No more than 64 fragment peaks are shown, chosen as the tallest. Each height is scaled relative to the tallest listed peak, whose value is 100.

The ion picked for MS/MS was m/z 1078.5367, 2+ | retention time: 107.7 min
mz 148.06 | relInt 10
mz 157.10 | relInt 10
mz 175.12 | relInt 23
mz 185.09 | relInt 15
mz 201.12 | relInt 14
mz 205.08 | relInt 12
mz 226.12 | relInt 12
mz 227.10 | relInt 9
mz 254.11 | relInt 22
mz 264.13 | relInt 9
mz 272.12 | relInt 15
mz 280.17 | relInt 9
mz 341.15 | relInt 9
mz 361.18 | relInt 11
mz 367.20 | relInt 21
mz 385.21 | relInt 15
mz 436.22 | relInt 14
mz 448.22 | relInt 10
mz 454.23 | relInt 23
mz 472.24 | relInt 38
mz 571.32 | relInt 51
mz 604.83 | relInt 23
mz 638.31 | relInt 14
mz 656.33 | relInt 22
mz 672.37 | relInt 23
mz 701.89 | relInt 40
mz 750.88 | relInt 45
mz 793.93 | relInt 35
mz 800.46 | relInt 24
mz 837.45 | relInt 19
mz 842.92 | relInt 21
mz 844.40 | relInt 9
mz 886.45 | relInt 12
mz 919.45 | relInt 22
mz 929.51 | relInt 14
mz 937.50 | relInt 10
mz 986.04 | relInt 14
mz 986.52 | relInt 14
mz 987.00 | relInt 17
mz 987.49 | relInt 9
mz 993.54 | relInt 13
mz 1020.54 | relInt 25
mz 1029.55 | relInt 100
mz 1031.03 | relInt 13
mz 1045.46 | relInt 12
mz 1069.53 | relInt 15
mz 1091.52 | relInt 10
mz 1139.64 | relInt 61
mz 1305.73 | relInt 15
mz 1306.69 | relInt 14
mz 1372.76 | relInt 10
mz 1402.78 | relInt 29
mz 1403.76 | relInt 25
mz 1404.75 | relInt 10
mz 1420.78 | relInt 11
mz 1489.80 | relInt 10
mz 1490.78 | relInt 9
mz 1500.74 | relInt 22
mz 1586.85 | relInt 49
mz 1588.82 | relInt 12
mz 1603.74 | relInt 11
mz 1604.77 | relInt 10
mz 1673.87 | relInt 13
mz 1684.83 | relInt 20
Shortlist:
1. SPSLSPSPPS(ph)PIEKTPLGER (50%)
2. SPSLSPSPPS(ph)PLEKTPLGER (50%)
Observed mass: 2155.059 Da
Identified fragments (best match):
a2	157.10
y1	175.12
b2	185.09
int(SL)	201.12
b3-H2O	254.11
b3	272.12
y3	361.18
b4-H2O	367.20
b4	385.21
b5-H2O	454.23
b5	472.24
y5	571.32
y11-H3PO4 2+	604.83
b7-H2O	638.31
b7	656.33
y6	672.37
y13-H3PO4 2+	701.89
y13 2+	750.88
y15-H3PO4 2+	793.93
y7	800.46
y16-H3PO4 2+	837.45
y15 2+	842.92
b10-H3PO4	919.45
y8	929.51
y18-H3PO4 2+	937.50
y19-H3PO4 2+	986.04
p-H3PO4 2+	1029.55
p-H2O 2+	1069.53
y10	1139.64
y13-H3PO4	1402.78
y14-H3PO4	1489.80
y13	1500.74
y15-H3PO4	1586.85
y16-H3PO4	1673.87
y15	1684.83

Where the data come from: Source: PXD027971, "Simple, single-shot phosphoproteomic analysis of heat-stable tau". Organisms in this study: Macaca mulatta and Rattus norvegicus. Proteolysis was carried out with trypsin. The experiment used Q Exactive as its mass spectrometer.